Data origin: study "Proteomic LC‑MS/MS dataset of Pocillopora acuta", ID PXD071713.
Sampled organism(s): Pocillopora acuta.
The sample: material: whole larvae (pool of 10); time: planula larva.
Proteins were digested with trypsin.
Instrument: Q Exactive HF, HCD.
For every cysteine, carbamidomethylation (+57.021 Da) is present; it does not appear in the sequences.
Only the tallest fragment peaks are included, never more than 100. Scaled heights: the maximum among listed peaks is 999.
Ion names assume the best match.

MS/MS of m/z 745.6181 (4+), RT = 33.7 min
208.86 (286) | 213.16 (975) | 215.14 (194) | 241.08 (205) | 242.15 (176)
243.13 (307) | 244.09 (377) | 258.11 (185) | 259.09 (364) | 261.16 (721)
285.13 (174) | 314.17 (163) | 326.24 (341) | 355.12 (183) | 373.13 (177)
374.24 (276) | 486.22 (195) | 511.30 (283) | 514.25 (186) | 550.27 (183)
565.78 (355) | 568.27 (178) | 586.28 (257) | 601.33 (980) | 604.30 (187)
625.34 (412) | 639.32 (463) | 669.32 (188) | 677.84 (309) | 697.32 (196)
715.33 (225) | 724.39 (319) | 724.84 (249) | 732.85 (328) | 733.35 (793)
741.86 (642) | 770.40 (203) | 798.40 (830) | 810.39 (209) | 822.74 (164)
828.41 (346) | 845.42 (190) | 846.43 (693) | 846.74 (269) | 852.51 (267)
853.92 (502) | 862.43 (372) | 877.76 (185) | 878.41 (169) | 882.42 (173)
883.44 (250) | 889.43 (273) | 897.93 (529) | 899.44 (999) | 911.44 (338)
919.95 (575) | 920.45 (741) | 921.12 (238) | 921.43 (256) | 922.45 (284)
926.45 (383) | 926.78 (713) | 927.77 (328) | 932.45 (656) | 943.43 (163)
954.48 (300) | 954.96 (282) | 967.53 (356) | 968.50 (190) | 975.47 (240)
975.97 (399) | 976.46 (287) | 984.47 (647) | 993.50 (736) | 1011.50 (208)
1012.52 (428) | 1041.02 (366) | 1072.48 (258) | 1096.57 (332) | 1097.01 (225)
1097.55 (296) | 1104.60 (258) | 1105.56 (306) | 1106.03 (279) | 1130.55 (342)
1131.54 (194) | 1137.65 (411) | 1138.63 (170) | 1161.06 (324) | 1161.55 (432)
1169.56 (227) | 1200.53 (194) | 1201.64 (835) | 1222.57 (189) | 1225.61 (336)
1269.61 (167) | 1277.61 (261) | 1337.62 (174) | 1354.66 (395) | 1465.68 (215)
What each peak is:
y2	261.16
y3	374.24
y4	511.30
y5	625.34
y7	852.51
y8	967.53
y9	1096.57
y10	1225.61
y11	1354.66
y11²⁺	677.84
y12²⁺	741.86
y13²⁺	798.40
y14²⁺	862.43
y15²⁺	919.95
y16²⁺	984.47
y17²⁺	1041.02
y19²⁺	1169.56
y20³⁺	822.74
y21³⁺	846.43
y22³⁺	889.43
y23³⁺	932.45
b3	314.17
b5	514.25
b7	770.40
b8	899.44
b9	1012.52
y10-H2O²⁺	604.30
y11-NH3	1337.62
y11-NH3²⁺	669.32
y12-NH3	1465.68
y12-H2O²⁺	732.85
y12-NH3²⁺	733.35
y14-NH3²⁺	853.92
y15-NH3²⁺	911.44
y16-H2O²⁺	975.47
y16-NH3²⁺	975.97
y18-NH3²⁺	1097.01
y19-NH3²⁺	1161.06
b8-NH3	882.42
int(LE-CO)	215.14
int(EE-H2O)	241.08
int(QL)	242.15
int(LE)	243.13
int(DQ)	244.09
int(QE)	258.11
int(EE)	259.09
int(EDQ-H2O)	355.12
int(EDQ)	373.13
int(LEDQ)	486.22
y15²⁺ isotope	920.45
Peptide call: ALEEAKQELEDQLQEEEDKVNHLNK
Match probability: 99%
Molecular formula: C125H203N35O49 | Error: -1.2 ppm | Intensity explained: 53% | Backbone bonds with an ion: 21 of 24 | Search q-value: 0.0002 | Protein match: Myosin motor domain-containing protein (pdam_00004233, A0A3M6UH47) | Order taken from the database: A1-L2, K19-V20, N24-K25